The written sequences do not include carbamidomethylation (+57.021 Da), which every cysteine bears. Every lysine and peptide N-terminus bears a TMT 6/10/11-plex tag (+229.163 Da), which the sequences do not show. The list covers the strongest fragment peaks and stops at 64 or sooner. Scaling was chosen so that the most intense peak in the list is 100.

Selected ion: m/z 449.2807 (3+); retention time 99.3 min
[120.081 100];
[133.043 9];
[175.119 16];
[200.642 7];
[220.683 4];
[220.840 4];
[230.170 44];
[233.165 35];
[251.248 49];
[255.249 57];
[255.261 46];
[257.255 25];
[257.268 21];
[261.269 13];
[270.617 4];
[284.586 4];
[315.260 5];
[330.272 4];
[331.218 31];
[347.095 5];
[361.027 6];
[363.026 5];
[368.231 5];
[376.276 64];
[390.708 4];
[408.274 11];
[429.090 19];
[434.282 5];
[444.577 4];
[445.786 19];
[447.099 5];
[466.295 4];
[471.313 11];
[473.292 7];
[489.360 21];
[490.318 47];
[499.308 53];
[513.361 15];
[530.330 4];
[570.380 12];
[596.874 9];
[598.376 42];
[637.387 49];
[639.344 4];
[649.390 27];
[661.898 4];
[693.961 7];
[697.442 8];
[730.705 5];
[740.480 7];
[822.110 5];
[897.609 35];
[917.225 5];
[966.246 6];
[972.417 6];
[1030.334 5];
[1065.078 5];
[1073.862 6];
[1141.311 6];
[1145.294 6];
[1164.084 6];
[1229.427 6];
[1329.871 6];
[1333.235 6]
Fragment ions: 376.276 y1+ +K, 489.360 y2+ +L, 649.390 y3+ +C, 331.218 b1+ +T, 499.308 b3+ +PA, 598.376 b4+ +V, 697.442 b5+ +V, 471.313 a3+, 570.380 a4+, 133.043 imm(C(cam)), 230.170 intact tag
Match: TPAVVCLK - 99%
PTMs: only the fixed ones
Theoretical neutral mass: 1344.8205 Da
Error: -0.2 ppm
Backbone bonds with an ion: 6 of 7
From protein: Hypoxia up-regulated protein 1 (A0A3Q2FCG5)
Residues: 67-74
Species: Cyprinodon variegatus
Neutral mass: 1344.820 Da

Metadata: The biological material was derived from Cyprinodon variegatus. Experimental condition: run type: fraction series; material: liver; sex: male; TMT mix: 5 ethinyl estradiol 100 ng/L pools and 5 solvent control (DMSO) pools; time: 7 days exposure. Protease: trypsin. The mass spectrometer was LTQ Orbitrap Elite.